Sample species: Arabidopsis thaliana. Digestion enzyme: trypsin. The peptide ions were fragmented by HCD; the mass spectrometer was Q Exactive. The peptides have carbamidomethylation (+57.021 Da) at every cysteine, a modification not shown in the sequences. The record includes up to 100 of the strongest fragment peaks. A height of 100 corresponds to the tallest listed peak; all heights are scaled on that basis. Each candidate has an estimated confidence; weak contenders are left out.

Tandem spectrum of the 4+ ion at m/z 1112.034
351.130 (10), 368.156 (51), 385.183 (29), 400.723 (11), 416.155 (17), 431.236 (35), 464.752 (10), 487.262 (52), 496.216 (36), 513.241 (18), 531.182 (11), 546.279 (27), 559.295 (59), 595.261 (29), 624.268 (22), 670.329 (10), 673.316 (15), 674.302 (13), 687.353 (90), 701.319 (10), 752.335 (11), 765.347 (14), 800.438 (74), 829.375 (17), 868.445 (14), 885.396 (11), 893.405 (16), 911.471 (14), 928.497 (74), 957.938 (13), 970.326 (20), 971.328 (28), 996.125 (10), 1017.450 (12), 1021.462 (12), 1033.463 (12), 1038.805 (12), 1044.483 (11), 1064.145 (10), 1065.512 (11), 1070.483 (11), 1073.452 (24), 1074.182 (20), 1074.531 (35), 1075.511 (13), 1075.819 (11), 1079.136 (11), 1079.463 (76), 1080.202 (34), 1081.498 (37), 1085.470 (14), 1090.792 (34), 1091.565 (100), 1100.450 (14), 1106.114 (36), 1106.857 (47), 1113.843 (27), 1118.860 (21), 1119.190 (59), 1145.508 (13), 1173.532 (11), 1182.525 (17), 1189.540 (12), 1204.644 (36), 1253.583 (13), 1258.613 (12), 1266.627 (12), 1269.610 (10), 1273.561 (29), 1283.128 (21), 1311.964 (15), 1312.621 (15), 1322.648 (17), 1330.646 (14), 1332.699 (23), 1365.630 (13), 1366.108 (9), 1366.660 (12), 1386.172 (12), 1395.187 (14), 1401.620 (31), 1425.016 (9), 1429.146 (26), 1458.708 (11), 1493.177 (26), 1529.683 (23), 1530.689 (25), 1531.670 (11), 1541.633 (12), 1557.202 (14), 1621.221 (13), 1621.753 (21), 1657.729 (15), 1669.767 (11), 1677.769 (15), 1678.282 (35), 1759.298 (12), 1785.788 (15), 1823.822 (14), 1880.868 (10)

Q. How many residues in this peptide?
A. It has 34 residues.

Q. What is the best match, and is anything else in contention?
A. [Gln->pyro-Glu]-QQQQQQQHQQQQQQQQQQFHFQQQQLYQLQQQQR 99%

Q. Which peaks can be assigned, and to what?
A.
y3	431.24
y4	559.30
y5	687.35
y6	800.44
y6(2+)	400.72
y7	928.50
y7(2+)	464.75
y8	1091.57
y8(2+)	546.28
y9	1204.64
y10	1332.70
y16(2+)	1074.53
y19(2+)	1266.63
y20(2+)	1330.65
y22(2+)	1458.71
b3	368.16
b4	496.22
b5	624.27
b6	752.34
b8	1017.45
b9	1145.51
b10	1273.56
b11	1401.62
b11(2+)	701.32
b12	1529.68
b12(2+)	765.35
b13	1657.73
b13(2+)	829.38
b14	1785.79
b14(2+)	893.41
b16(2+)	1021.46
b22(2+)	1429.15
b23(2+)	1493.18
b24(2+)	1557.20
b25(2+)	1621.22
b26(2+)	1677.77
b26(3+)	1118.86
b27(2+)	1759.30
b29(3+)	1253.58
y5-17	670.33
y7-17	911.47
y21-17(2+)	1386.17
b3-17	351.13
int(QQQ)	385.18
int(QQQQ)	513.24
b26(3+) iso1	1119.19
b12 iso1	1530.69
b26(2+) iso1	1678.28

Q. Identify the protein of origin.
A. BZIP domain-containing protein (At1g06070, A0A178WMD0), residues 352 to 385 (not unique: other genes encoding it, 2).

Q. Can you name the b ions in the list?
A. b3, b4, b5, b6, b8, b9, b10, b11, b12, b13, b14, b16, b22, b23, b24, b25, b26, b27 and b29.

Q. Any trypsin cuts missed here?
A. None were missed.